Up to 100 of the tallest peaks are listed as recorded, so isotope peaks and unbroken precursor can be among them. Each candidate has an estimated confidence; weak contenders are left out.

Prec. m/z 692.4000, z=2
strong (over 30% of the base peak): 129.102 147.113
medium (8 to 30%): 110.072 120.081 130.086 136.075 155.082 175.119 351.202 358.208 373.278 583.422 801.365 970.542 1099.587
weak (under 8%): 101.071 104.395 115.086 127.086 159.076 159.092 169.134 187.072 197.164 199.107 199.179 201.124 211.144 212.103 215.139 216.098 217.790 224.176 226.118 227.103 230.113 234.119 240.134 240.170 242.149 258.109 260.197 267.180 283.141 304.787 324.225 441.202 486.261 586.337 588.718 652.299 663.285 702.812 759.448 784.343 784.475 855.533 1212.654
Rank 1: [+43.0058]-KIEDASNPLLLK
Estimated confidence: 90%
Also possible: n/a
Elemental formula: C61H106N16O20; Mass error: +6.2 ppm; Source protein: MAP kinase-activated protein kinase 2 (MAPKAPK2, P49137); Protein positions: 374-385; Taxon: Homo sapiens; Residues the ladder does not order: K1-I2, S6-N7, P8-L9
Assignments: 147.113 y1, 260.197 y2, 373.278 y3, 583.422 y5, 784.475 y7, 855.533 y8, 970.542 y9, 1099.587 y10, 801.365 b7, 129.102 y1-H2O, 130.086 y1-NH3, 267.180 b2-H2O, 784.343 b7-NH3, 441.202 b8-NH3²⁺, 324.225 PLL internal

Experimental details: This one is from Homo sapiens. Proteins were subjected to digestion with trypsin. Frag. method: HCD.